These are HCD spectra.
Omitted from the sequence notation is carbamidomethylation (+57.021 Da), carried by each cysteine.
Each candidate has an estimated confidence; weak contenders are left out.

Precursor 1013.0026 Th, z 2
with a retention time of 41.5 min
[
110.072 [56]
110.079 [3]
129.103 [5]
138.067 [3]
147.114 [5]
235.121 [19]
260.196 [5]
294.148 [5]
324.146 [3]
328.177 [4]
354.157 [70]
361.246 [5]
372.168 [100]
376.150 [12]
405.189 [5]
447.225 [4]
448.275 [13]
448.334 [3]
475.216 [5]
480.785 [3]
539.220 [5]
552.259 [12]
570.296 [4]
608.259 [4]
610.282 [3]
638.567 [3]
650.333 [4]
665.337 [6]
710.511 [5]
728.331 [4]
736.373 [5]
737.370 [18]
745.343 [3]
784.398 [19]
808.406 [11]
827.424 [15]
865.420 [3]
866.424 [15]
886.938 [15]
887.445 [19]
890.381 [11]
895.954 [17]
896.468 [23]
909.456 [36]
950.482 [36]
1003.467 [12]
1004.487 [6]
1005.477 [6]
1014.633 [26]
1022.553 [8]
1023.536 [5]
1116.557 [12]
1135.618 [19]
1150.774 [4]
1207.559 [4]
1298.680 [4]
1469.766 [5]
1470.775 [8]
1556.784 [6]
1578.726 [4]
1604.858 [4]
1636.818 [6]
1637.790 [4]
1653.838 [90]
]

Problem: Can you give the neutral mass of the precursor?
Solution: Using (m/z − 1.00728) × 2, the mass is 2023.991 Da.

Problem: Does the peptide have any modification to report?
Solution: No, there is none to report.

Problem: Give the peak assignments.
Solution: 147.114 [y1 +K] | 260.196 [y2 +L] | 361.246 [y3 +T] | 448.275 [y4 +S] | 650.333 [y6 +SD] | 737.370 [y7 +S] | 808.406 [y8 +A] | 909.456 [y9 +T] | 1135.618 [y11 +LI] | 1298.680 [y12 +Y] | 1469.766 [y14 +GN] | 1556.784 [y15 +S] | 1653.838 [y16 +P] | 827.424 [y16^2] | 895.954 [y17^2 +H] | 372.168 [b3 +SFH] | 890.381 [b8] | 1003.467 [b9 +L] | 1116.557 [b10 +I] | 129.103 [y1-H2O] | 1636.818 [y16-NH3] | 886.938 [y17-H2O^2] | 887.445 [y17-NH3^2] | 354.157 [b3-H2O] | 1004.487 [parent-NH3^2] | 235.121 [int. HP] | 110.072 [imm. H] | 1470.775 [y14 M+1]

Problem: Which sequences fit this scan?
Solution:
#1 SFHPSGNYLITASSDSTLK	0.99

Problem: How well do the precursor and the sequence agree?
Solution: Theoretical m/z 1012.9998; mass error +2.7 ppm.

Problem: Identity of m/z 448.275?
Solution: m/z 448.275, ion y4, the last 4 residues (STLK), charge 1+.

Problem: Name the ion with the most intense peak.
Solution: At m/z 372.168 the ion is b3, which denotes the first 3 residues (SFH), charge 1+.